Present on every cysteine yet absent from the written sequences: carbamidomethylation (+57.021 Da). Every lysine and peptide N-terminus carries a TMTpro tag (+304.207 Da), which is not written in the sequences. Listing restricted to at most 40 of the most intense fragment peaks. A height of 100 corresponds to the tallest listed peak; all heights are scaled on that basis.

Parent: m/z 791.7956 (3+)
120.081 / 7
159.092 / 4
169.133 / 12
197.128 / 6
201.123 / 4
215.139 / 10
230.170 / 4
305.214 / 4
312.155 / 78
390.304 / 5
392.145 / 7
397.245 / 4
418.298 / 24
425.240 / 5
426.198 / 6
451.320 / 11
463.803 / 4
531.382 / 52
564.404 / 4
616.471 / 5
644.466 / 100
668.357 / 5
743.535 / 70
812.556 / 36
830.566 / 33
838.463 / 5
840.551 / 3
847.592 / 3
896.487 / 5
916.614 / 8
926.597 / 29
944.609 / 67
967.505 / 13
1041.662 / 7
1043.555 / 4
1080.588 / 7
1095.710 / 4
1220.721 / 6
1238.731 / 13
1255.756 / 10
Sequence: FTDVAEIPAWVYLLK
Posterior probability: 90%
PTMs: only the fixed ones | Molecular formula: C103[13C]14H179N19[15N]4O28 | Calculated monoisotopic mass: 2372.3641 Da | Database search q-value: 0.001 | Protein match: Volume-regulated anion channel subunit LRRC8D (Lrrc8d, Q8BGR2) | Position in protein: 547-561 | Precursor neutral mass: 2372.365 Da | Order not fixed by the main ion series: F1-D3, V4-A5, P8-V11, Y12-L13
Peak identities:
ion	m/z
imm. F	120.081
imm. W	159.092
intact tag	305.214
y1+	451.320
y2+	564.404
b3+	668.357
b5+	838.463
y4+	840.551
b6+	967.505
b7+	1080.588

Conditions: The sample material stems from Mus musculus. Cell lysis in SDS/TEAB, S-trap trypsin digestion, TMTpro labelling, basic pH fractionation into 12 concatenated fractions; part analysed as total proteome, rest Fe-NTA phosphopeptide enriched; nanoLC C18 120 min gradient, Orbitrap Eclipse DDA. The sample: material: chondrocytes; extract: total protein (unenriched); fraction: 07. Cleavage enzyme: trypsin.